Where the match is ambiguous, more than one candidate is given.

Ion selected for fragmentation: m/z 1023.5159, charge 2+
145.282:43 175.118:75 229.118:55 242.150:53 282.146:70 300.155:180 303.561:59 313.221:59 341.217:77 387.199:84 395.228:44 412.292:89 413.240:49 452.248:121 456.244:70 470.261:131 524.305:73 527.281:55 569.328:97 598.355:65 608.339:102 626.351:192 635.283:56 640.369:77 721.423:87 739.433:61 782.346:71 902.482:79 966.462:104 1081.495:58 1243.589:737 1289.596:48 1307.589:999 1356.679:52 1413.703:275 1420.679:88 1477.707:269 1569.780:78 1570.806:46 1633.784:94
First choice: EVALGVGIPEDAIFTM[Oxidation]PDR, secure
PTMs: oxidation on M16 | Elemental formula: C90H144N22O30S | Order taken from the database: E1-V2, P9-E10, A12-I13, T15-M16, P17-D18
Fragment matches:
175.118	y1
229.118	b2
242.150	int ALG
282.146	b3-H2O
300.155	b3
341.217	int VALG
387.199	y3
395.228	b4-H2O
413.240	b4
452.248	b5-H2O
470.261	b5
569.328	b6
598.355	a7
608.339	b7-H2O
626.351	b7
635.283	y5
721.423	b8-H2O
739.433	b8
782.346	y6
966.462	y8
1081.495	y9
1243.589	y11-CH4SO
1289.596	y11-H2O
1307.589	y11
1356.679	y12-CH4SO
1413.703	y13-CH4SO
1420.679	y12
1477.707	y13
1569.780	y15-CH4SO
1633.784	y15

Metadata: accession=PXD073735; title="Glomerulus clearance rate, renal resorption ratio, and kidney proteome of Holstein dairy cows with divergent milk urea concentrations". The specimen is from Bos taurus. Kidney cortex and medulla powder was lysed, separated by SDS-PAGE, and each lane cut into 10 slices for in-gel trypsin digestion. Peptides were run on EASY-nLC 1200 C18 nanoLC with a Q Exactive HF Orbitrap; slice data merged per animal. Sample conditions: strain: German Holstein; material: kidney cortex and medulla; medium: total mixed ration, 15% crude protein. The proteins had been digested by trypsin. MS/MS acquired on Q Exactive HF.